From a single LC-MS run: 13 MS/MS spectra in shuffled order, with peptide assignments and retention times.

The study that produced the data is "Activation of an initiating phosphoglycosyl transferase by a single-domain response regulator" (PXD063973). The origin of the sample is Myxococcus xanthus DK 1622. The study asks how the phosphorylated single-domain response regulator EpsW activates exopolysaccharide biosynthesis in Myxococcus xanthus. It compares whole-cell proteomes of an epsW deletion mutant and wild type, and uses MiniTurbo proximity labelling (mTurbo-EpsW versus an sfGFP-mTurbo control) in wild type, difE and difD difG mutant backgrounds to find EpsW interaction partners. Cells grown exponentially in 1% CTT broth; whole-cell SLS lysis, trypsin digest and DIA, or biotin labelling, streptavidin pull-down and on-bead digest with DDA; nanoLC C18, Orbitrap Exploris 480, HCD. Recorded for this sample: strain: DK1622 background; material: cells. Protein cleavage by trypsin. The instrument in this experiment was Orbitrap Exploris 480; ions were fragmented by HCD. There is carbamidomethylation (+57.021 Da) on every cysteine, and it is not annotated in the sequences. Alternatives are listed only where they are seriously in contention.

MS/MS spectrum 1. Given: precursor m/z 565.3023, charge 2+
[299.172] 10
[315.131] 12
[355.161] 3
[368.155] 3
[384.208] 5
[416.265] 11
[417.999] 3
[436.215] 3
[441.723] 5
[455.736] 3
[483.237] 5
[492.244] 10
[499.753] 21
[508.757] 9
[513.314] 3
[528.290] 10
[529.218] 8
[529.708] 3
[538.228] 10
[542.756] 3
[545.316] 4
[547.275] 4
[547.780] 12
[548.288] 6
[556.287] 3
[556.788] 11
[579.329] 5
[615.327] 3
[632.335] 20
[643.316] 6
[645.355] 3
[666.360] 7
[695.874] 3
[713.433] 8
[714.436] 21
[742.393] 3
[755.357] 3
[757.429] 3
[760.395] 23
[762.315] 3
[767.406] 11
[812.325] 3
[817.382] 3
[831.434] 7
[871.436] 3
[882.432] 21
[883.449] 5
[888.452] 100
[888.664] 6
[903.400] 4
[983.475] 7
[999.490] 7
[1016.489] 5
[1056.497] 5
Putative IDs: {"LQGAQSEGLAR": "high, 99%"}
Peak annotations:
299.172,b3
416.265,y4
436.215,y9-NH3++
499.753,y10-H2O++
508.757,y10++
556.788,precursor-NH3++
632.335,y6
742.393,y7-H2O
760.395,y7
831.434,y8
871.436,y9-NH3
888.452,y9
999.490,y10-NH3
Likely co-fragmented peptide: FTDTSEKFR, 2+, precursor 565.78. Ions: y4 579.329, y5 666.360, y6 767.406, y7 882.432, y8 983.475
tR = 12.1 min

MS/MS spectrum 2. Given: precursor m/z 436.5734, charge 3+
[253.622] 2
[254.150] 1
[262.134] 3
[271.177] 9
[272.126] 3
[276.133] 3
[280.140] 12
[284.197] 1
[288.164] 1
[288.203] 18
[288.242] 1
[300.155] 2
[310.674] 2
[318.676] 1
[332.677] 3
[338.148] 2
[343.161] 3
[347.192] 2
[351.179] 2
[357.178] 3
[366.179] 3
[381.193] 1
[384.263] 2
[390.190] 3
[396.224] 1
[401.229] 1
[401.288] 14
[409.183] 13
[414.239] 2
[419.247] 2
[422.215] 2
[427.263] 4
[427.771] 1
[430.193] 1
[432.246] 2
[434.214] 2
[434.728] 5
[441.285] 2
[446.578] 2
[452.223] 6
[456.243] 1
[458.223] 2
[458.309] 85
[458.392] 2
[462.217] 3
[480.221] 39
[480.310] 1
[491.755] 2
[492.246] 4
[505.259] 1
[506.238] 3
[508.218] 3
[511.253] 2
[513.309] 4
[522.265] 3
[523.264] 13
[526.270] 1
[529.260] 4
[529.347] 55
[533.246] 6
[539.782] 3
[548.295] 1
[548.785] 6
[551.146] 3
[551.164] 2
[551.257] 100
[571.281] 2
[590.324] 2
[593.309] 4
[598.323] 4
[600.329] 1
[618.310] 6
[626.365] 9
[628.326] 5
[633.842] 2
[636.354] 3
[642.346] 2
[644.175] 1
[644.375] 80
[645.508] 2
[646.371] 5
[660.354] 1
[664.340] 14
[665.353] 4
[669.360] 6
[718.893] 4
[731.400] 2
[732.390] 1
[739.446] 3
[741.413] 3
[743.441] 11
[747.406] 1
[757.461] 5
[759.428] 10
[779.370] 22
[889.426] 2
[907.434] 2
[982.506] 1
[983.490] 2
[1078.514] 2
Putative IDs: {"AHAEAALDAGLIR": "high, 99%"}
Peak annotations:
262.134,b3-H2O
271.177,y2-NH3
272.126,AEA internal
276.133,b6++
280.140,b3
284.197,GLI internal
288.203,y2
300.155,ALD internal
332.677,b7++
338.148,HAE internal
343.161,AEAA internal
357.178,LDAG internal
384.263,y3-NH3
390.190,b8++
401.288,y3
409.183,b4
441.285,y4-NH3
452.223,a5
458.309,y4
462.217,b5-H2O
480.221,b5
523.264,a6
529.347,y5
533.246,b6-H2O
551.257,b6
626.365,y6-H2O
644.375,y6
664.340,b7
739.446,y7-H2O
757.461,y7
779.370,b8
889.426,b10-H2O
907.434,b10
tR = 20.5 min

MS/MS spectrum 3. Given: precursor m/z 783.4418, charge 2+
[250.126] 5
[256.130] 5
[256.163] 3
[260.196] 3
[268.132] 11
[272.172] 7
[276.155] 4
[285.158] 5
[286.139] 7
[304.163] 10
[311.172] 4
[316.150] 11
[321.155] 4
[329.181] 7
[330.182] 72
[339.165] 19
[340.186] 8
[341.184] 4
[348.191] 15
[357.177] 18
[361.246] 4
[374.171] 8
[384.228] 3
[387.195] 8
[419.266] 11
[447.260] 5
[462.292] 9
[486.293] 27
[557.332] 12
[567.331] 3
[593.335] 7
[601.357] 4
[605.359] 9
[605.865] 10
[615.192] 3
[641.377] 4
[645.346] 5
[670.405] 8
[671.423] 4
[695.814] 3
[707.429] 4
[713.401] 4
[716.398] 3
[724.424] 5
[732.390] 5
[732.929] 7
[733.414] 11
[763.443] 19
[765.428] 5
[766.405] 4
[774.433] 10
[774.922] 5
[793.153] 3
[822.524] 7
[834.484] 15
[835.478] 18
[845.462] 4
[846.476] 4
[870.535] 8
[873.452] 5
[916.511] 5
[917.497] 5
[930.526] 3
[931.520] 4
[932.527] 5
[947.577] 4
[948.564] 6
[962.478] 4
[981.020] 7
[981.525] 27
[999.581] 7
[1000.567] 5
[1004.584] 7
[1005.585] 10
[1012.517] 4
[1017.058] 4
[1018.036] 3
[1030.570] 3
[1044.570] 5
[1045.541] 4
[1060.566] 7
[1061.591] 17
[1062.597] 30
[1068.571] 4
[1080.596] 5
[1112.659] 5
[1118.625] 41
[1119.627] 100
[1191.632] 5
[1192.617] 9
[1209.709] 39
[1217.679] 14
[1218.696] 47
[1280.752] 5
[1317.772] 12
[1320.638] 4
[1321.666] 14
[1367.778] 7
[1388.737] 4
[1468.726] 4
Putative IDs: {"TPSAPLESILAPLEK": "high, 99%"}
Peak annotations:
256.130,PSA internal
268.132,b3-H2O
276.155,y2
286.139,b3
329.181,a4
339.165,b4-H2O
340.186,PLE internal
357.177,b4
486.293,y4
557.332,y5
605.359,y11++
605.865,y11++ M+1
670.405,y6
732.929,y14++
774.433,precursor-H2O++
774.922,precursor-NH3++
870.535,y8
999.581,y9
1062.597,b11-H2O
1080.596,b11
1112.659,y10
1209.709,y11
1280.752,y12
1367.778,y13
Likely co-fragmented peptide: FTVVGGGLAGLMTTIK, 2+, precursor 782.94. Ions: y2 260.196, b3 348.191, y3 361.246, b4 447.260, y4 462.292, y5 593.335, y7 763.443, y10 1004.584, y12 1118.625
tR = 37.6 min

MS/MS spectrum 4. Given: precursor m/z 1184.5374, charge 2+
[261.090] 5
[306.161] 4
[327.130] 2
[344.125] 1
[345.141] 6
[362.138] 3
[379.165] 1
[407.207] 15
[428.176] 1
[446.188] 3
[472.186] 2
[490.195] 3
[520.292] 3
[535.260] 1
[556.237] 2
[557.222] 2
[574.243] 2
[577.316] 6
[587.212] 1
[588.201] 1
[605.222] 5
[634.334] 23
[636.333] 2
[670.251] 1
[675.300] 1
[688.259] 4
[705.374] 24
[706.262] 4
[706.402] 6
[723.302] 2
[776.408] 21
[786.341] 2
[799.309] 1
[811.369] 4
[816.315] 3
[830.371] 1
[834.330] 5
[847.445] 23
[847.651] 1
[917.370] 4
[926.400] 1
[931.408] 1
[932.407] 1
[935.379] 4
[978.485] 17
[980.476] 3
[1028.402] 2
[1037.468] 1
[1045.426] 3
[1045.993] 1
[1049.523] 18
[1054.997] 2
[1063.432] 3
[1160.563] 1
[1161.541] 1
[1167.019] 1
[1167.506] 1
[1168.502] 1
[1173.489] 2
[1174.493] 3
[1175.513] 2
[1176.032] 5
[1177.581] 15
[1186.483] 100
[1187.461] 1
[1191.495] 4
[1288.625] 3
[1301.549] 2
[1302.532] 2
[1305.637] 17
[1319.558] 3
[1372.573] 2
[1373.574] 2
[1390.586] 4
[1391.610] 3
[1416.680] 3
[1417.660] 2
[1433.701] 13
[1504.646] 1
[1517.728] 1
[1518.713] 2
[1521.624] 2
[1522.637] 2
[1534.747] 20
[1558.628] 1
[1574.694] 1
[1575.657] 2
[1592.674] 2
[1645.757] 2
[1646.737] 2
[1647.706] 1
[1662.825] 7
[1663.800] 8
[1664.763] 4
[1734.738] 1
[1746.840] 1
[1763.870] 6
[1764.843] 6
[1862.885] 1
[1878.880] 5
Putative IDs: {"METQDTQTQQQAMAAAGGITMR": "high, 99%"}
Peak annotations:
261.090,b2
306.161,y2
327.130,TQD-H2O internal
344.125,b3-H2O
345.141,TQD internal
362.138,b3
407.207,y3
446.188,TQDT internal
472.186,b4-H2O
490.195,b4
520.292,y4
577.316,y5
587.212,b5-H2O
588.201,b5-NH3
605.222,b5
634.334,y6
688.259,b6-H2O
705.374,y7
776.408,y8
816.315,b7-H2O
834.330,b7
847.445,y9
917.370,b8-H2O
935.379,b8
978.485,y10
1045.426,b9-H2O
1045.993,y20-NH3++
1049.523,y11
1063.432,b9
1160.563,y12-NH3
1173.489,b10-H2O
1176.032,precursor-NH3++
1177.581,y12
1191.495,b10
1288.625,y13-NH3
1301.549,b11-H2O
1302.532,b11-NH3
1305.637,y13
1319.558,b11
1372.573,b12-H2O
1373.574,b12-NH3
1390.586,b12
1416.680,y14-NH3
1433.701,y14
1517.728,y15-NH3
1521.624,b13
1522.637,b13 M+1
1534.747,y15
1575.657,b14-NH3
1592.674,b14
1734.738,b16
1746.840,y17-NH3
1763.870,y17
1878.880,y18
tR = 22.5 min

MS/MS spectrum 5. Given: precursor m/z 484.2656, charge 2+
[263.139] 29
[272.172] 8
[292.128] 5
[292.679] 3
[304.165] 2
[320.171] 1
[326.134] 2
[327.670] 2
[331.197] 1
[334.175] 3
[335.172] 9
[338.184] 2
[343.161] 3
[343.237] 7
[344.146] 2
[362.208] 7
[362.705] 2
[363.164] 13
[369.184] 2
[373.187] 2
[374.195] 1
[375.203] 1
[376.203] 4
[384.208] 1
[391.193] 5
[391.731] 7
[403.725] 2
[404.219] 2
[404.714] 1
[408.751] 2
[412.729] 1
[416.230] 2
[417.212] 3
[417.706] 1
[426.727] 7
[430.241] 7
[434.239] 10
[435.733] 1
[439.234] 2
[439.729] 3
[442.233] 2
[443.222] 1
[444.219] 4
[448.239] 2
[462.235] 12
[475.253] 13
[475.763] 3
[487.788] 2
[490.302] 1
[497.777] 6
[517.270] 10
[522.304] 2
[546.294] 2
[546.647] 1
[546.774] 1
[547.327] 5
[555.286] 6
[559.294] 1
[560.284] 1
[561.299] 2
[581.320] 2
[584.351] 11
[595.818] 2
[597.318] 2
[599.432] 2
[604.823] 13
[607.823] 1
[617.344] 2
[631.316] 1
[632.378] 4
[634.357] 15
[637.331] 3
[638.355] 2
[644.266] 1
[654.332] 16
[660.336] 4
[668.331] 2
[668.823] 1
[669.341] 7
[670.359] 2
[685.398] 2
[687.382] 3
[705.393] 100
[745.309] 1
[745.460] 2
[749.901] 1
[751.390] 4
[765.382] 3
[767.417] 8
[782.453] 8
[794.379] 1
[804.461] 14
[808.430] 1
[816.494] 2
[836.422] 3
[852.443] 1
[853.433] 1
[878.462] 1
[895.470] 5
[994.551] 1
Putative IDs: {"YVASGFVPK": "high, 99%"}
Peak annotations:
263.139,b2
292.128,SGF internal
304.165,GFV internal
334.175,b3
343.237,y3
363.164,ASGF internal
490.302,y4
547.327,y5
634.357,y6
687.382,y7-H2O
705.393,y7
804.461,y8
Likely co-fragmented peptide: IEVDVQLHSPSAR, 3+, precursor 484.26. Ions: y4 430.241, y5 517.270, y6 654.332, y7 767.417, y8 895.470
tR = 19.8 min

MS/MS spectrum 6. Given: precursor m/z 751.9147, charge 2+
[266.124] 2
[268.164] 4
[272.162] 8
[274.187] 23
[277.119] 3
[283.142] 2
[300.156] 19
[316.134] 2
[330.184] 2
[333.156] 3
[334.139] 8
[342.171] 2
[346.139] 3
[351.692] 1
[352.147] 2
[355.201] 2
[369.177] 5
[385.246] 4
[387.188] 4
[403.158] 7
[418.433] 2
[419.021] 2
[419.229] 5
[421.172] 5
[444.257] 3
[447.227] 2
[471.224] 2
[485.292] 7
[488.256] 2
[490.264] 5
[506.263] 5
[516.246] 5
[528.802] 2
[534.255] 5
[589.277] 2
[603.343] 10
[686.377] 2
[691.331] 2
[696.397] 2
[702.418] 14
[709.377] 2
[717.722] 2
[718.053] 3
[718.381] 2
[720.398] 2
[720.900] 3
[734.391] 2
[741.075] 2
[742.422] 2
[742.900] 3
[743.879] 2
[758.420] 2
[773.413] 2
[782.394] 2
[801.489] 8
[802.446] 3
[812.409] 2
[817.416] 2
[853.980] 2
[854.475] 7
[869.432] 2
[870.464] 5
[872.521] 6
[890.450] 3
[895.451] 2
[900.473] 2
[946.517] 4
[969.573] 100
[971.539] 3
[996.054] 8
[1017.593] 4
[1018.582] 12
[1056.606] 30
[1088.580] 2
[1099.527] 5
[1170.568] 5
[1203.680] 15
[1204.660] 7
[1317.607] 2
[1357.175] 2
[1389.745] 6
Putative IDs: {"IGEFSPAVVLTDVR": "high, 99%"}
Peak annotations:
268.164,PAV internal
272.162,a3
274.187,y2
277.119,EF internal
300.156,b3
334.139,GEF internal
355.201,SPAV internal
419.229,a4
421.172,GEFS internal
447.227,b4
485.292,y9++
490.264,y4
506.263,a5
516.246,b5-H2O
528.802,y10++
534.255,b5
603.343,y5
686.377,y13-H2O++
702.418,y6
742.900,precursor-H2O++
801.489,y7
872.521,y8
900.473,b9
969.573,y9
1056.606,y10
1203.680,y11
1389.745,y13
tR = 33.7 min

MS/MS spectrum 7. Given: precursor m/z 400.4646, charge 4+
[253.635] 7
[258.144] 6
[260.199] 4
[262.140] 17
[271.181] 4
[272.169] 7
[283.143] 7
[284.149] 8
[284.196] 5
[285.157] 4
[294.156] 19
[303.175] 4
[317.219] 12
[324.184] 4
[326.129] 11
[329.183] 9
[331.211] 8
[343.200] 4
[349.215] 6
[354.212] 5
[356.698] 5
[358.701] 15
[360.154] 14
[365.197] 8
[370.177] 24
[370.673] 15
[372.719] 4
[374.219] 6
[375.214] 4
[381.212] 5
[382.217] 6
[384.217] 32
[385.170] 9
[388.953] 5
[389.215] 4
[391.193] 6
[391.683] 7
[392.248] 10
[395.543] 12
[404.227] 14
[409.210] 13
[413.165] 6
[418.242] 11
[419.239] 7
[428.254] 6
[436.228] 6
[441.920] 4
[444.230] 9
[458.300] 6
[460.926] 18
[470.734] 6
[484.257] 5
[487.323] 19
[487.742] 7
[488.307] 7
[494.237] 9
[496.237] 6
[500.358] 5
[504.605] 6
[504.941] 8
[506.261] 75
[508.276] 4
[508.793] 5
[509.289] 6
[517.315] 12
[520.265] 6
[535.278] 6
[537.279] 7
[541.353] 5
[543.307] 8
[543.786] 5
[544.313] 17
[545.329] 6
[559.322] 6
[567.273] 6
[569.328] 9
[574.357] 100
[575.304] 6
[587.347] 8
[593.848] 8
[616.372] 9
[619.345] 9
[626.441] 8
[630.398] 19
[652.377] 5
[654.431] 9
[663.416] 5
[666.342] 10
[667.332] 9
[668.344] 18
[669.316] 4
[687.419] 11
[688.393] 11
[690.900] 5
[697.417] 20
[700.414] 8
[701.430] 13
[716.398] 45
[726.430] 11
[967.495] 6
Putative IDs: {"SMGHVAATKPLPFDK": "high, 99%"}
Peak annotations:
253.635,y4++
262.140,y2
294.156,GHV internal
326.129,MGH internal
343.200,VAAT internal
358.701,y6++
360.154,PFD internal
365.197,b11+++
391.193,y3-H2O
409.210,y3
413.165,b4
441.920,y12+++
460.926,y13+++
504.605,y14+++
504.941,y14+++ M+1
506.261,y4
508.793,y9++
509.289,y9++ M+1
544.313,y10++
593.848,y11++
619.345,y5
716.398,y6
tR = 17.6 min

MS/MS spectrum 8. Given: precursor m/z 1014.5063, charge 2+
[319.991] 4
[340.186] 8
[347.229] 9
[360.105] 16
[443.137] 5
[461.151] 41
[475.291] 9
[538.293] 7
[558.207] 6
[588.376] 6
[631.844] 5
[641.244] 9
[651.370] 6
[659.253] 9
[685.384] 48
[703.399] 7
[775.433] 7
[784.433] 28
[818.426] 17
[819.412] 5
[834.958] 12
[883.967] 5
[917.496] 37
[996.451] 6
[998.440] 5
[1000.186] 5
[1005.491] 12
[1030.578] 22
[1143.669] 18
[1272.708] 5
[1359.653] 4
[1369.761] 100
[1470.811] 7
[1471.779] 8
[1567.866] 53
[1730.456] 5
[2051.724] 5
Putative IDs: {"DEDTPTPELIVDDIQSLK": "high, 99%"}
Peak annotations:
340.186,PEL internal
347.229,y3
360.105,b3
443.137,b4-H2O
461.151,b4
475.291,y4
558.207,b5
588.376,y5
641.244,b6-H2O
651.370,PTPELI internal
659.253,b6
685.384,y12++
703.399,y6
775.433,y14-H2O++
784.433,y14++
818.426,y7
834.958,y15++
883.967,y16-NH3++
917.496,y8
998.440,b9
1005.491,precursor-H2O++
1030.578,y9
1143.669,y10
1272.708,y11
1369.761,y12
1470.811,y13
1567.866,y14
tR = 38.1 min

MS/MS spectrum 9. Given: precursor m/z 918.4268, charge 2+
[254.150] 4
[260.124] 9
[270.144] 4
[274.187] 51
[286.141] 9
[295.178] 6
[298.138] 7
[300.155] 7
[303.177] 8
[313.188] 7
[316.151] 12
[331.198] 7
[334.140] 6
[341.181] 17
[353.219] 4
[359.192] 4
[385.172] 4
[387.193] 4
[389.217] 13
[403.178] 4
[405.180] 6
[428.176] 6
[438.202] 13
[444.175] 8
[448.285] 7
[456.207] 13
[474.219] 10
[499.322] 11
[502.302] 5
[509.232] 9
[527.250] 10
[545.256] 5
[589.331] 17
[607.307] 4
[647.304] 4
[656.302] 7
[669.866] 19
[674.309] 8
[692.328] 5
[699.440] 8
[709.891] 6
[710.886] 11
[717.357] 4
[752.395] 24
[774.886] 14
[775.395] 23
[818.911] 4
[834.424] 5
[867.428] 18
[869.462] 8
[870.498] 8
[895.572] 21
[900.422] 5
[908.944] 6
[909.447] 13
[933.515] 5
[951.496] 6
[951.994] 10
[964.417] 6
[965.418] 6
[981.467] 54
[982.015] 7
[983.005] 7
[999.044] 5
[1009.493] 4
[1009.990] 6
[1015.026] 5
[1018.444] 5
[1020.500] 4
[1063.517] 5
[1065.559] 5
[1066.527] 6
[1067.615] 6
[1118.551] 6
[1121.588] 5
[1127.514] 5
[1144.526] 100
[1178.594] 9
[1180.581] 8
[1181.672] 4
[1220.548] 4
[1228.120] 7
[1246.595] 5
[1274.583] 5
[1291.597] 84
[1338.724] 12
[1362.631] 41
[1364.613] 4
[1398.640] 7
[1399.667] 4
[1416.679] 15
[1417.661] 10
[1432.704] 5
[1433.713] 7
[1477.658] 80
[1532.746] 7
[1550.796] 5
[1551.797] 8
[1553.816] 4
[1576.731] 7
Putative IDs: {"ASTVDAFYNDYSLDVR": "high, 99%"}
Peak annotations:
260.124,b3
274.187,y2
286.141,VDA internal
298.138,TVD-H2O internal
316.151,TVD internal
331.198,a4
334.140,DAF internal
341.181,b4-H2O
359.192,b4
389.217,y3
456.207,b5-H2O
474.219,b5
502.302,y4
527.250,b6-H2O
545.256,b6
589.331,y5
674.309,b7-H2O
692.328,b7
752.395,y6
867.428,y7
981.467,y8
1144.526,y9
1291.597,y10
1362.631,y11
1477.658,y12
1576.731,y13
Likely co-fragmented peptide: EAVVDDEPHVEPVPSSGDPVSLPALAK, 3+, precursor 918.80. Ions: b3 300.155, y5 499.322, y7 699.440, y11 1067.615, b11 1220.548, y14 1338.724
tR = 28.8 min

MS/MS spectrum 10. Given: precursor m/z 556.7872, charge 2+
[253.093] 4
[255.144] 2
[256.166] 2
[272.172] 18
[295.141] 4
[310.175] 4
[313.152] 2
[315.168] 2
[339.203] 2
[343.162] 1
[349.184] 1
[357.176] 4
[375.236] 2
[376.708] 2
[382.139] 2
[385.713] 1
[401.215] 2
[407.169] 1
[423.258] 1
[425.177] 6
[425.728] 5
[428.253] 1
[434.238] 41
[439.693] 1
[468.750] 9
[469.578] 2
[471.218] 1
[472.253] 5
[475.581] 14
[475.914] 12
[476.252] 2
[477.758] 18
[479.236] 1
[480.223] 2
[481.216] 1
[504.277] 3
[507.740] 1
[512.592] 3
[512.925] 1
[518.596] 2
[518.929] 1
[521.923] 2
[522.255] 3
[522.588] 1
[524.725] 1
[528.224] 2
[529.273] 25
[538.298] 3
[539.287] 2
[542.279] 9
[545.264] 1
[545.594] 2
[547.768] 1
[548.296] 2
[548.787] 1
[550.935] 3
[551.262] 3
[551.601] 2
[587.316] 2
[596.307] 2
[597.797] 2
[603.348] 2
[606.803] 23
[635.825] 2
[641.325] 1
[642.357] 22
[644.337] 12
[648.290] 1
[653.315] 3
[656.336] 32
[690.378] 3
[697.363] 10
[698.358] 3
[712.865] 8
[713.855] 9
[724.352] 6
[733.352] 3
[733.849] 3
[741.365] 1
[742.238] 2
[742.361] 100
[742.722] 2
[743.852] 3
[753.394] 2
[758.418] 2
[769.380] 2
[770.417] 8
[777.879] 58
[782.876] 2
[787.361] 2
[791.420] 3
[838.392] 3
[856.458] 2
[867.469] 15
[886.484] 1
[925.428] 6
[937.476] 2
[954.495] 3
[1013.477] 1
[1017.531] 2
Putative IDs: {"ASSPQLGAEPR": "high, 99%"}
Peak annotations:
255.144,y2-NH3
272.172,y2
295.141,SPQ-H2O internal
313.152,SPQ internal
315.168,a4
339.203,PQL internal
343.162,b4
376.708,y7-H2O++
385.713,y7++
401.215,y3
425.728,y8-NH3++
434.238,y8++
468.750,y9-H2O++
471.218,b5
472.253,y4
477.758,y9++
529.273,y5
596.307,PQLGAE internal
641.325,b7
642.357,y6
753.394,y7-NH3
770.417,y7
867.469,y8
937.476,y9-NH3
954.495,y9
Likely co-fragmented peptide: ADSNADDLYK, 2+, precursor 556.25. Ions: y2 310.175, y3 423.258, y5 653.315, y6 724.352, y7 838.392, y8 925.428
tR = 12.8 min

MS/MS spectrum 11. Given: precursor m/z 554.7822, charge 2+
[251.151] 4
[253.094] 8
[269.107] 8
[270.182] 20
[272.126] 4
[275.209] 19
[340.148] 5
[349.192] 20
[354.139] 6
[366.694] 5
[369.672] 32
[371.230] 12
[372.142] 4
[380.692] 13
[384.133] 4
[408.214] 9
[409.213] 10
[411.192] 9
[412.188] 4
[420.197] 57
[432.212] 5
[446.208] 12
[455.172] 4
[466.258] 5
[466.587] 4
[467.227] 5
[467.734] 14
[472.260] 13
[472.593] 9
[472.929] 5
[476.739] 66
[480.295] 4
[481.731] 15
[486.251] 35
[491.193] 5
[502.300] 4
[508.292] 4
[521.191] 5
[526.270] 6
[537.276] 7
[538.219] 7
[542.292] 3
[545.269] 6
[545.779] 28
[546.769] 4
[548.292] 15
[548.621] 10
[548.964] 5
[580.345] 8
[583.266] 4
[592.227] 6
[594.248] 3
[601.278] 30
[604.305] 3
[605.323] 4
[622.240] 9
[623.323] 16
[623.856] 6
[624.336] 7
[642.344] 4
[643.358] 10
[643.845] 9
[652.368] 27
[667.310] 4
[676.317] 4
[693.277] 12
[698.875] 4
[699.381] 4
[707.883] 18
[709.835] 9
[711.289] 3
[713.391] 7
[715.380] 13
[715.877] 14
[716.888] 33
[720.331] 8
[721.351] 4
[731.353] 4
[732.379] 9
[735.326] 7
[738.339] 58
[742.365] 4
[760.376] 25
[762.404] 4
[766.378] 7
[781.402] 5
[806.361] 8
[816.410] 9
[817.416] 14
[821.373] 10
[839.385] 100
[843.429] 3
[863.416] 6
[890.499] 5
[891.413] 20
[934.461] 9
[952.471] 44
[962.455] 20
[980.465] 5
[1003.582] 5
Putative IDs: {"GVITHDHMAK": "high, 99%"}
Peak annotations:
253.094,HD internal
269.107,HM internal
270.182,b3
349.192,y3
369.672,y6++
371.230,b4
380.692,b7++
384.133,DHM internal
411.192,y7-H2O++
420.197,y7++
446.208,b8++
455.172,DHMA internal
467.227,ITHD internal
467.734,y8-H2O++
476.739,y8++
480.295,a5
481.731,b9++
486.251,y4
508.292,b5
521.191,HDHM internal
526.270,y9++
545.779,precursor-H2O++
583.266,y5-H2O
601.278,y5
623.323,b6
720.331,y6-H2O
732.379,a7
738.339,y6
742.365,b7-H2O
760.376,b7
821.373,y7-H2O
839.385,y7
891.413,b8
934.461,y8-H2O
952.471,y8
962.455,b9
tR = 8.4 min

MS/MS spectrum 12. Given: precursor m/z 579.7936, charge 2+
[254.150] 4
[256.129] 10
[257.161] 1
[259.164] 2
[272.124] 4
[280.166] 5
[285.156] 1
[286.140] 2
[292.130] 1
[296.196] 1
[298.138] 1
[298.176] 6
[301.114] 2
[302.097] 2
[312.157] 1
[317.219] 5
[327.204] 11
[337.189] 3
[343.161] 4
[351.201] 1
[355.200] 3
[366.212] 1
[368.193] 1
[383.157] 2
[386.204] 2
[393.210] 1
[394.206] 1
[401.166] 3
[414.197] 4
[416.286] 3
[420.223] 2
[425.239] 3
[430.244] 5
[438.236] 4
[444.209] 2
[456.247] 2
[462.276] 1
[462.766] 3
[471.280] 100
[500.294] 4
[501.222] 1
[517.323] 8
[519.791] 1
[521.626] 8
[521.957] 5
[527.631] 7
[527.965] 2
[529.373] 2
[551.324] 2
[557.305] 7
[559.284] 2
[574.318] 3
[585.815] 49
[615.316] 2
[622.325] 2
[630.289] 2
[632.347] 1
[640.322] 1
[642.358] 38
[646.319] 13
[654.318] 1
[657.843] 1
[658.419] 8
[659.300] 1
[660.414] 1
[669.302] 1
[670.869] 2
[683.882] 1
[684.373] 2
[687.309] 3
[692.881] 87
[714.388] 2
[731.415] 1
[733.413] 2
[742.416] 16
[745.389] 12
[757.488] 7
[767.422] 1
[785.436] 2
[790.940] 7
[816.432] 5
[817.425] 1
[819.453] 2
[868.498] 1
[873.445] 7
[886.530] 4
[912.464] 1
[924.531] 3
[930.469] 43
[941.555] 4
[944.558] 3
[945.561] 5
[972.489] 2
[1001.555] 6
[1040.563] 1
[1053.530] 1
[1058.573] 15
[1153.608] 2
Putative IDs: {"DLGGAVSEWPK": "high, 99%"}
Peak annotations:
286.140,b3
343.161,b4
386.204,a5
414.197,b5
430.244,y3
559.284,y4
646.319,y5
745.389,y6
816.432,y7
873.445,y8
912.464,y9-H2O
930.469,y9
Likely co-fragmented peptide: TGPVTIGGDPLVDSVRR, 3+, precursor 580.32. Ions: b3 256.129, b4 355.200, b5 456.247, y4 517.323, y5 632.347, y6 731.415, y8 941.555
tR = 24.1 min

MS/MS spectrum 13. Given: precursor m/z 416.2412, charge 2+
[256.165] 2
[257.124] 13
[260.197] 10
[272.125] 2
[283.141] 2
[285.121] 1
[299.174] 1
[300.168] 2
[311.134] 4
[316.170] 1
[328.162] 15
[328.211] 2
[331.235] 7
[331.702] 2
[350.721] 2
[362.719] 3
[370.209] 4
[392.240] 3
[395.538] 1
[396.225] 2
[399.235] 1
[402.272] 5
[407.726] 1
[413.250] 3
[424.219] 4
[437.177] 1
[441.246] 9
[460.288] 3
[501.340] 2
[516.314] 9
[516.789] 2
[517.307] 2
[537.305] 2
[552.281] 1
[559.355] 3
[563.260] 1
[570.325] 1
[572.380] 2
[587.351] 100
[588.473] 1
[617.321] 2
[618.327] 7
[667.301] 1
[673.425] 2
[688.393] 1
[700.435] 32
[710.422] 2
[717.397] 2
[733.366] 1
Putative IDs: {"MIANAALK": "high, 99%"}
Peak annotations:
256.165,AAL internal
257.124,ANA internal
260.197,y2
299.174,IAN internal
316.170,b3
328.162,ANAA internal
331.235,y3
350.721,y7++
370.209,IANA internal
402.272,y4
407.726,precursor-NH3++
516.314,y5
570.325,y6-NH3
587.351,y6
700.435,y7
tR = 15.9 min